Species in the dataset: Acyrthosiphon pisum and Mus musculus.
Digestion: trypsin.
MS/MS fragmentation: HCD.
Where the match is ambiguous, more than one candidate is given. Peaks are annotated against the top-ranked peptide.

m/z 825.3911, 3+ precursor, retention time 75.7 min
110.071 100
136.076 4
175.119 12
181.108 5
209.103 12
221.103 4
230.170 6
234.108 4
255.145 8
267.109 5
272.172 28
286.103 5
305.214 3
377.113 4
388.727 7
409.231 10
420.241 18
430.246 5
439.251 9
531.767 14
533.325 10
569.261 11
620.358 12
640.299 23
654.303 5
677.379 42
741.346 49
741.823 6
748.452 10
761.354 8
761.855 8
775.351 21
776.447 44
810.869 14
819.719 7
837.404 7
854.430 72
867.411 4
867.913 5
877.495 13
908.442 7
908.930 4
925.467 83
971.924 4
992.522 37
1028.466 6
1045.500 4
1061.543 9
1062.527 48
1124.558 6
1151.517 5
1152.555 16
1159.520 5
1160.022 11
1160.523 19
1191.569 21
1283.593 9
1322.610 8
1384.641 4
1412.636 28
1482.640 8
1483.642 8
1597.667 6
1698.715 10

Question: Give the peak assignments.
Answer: immonium H (110.071) | y1 (175.119) | internal HA-28 (181.108) | internal HA (209.103) | y2-17 (255.145) | internal EH (267.109) | y2 (272.172) | tag ion (305.214) | internal TDC[Carbamidomethyl] (377.113) | y3 (409.231) | b1 (420.241) | y9^2 (531.767) | b2 (533.325) | y4 (569.261) | b3 (620.358) | y5 (640.299) | b4 (677.379) | y6 (741.346) | y12^2 (741.823) | a5 (748.452) | b11^2 (775.351) | b5 (776.447) | b12^2 (810.869) | precursor-17^3 (819.719) | y7-17 (837.404) | y7 (854.430) | b13^2 (867.411) | b13^2 iso1 (867.913) | b6 (877.495) | y8-17 (908.442) | b14-18^2 (908.930) | y8 (925.467) | b7 (992.522) | y9-17 (1045.500) | y9 (1062.527) | a8 (1124.558) | b8 (1152.555) | y10 (1191.569) | b9 (1283.593) | y11 (1322.610) | a10 (1384.641) | b10 (1412.636) | y12 (1482.640) | y12 iso1 (1483.642) | y13 (1597.667) | y14 (1698.715)

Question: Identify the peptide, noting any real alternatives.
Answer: [TMTpro]-DLSGVTDC[Carbamidomethyl]MEHALTAC[Carbamidomethyl]HPR [0.99]

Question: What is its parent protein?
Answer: Retinol dehydrogenase 16 (Rdh16, O54909, Mus musculus), residues 260 to 278.

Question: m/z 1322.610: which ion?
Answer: At m/z 1322.610 the ion is y11, which denotes the last 11 residues (MEHALTACHPR), charge 1+.